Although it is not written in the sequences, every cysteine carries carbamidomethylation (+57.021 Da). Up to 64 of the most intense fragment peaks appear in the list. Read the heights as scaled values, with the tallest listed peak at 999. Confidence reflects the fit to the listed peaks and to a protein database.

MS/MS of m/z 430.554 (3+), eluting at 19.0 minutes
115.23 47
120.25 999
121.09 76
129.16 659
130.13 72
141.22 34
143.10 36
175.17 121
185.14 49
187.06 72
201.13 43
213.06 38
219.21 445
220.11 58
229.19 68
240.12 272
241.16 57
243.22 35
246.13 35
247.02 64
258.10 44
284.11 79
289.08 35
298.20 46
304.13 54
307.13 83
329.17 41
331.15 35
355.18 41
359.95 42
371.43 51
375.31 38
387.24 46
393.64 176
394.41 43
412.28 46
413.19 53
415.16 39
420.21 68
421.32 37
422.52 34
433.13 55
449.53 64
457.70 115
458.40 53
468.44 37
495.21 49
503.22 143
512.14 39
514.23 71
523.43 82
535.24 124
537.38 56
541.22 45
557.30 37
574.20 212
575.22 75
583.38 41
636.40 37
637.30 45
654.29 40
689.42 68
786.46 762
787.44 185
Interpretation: FVEKPDAAGAER (0.99)
PTMs: none; Elemental formula: C56H88N16O19; Explained intensity: 48%; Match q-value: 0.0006; Residues the ladder does not order: F1-E3, A8-G9
Peak identities: 120.25: imm F | 175.17: y1+ | 219.21: a2+ | 229.19: b2-H2O+ | 304.13: y2+ | 375.31: y3+ | 393.64: y8++ | 457.70: y9++ | 503.22: y5+ | 574.20: y6+ | 575.22: y6+ M+1 | 583.38: b5-H2O+ | 689.42: y7+ | 786.46: y8+

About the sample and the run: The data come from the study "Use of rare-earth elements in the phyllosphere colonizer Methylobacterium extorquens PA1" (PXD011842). Species sampled: Methylorubrum extorquens PA1. Experimental condition: strain: PA1; material: bacterial cells. Proteolytic enzyme: trypsin. Note that the data were acquired on Orbitrap Fusion with HCD fragmentation. MS2 resolution: low (0.5 m/z tolerance).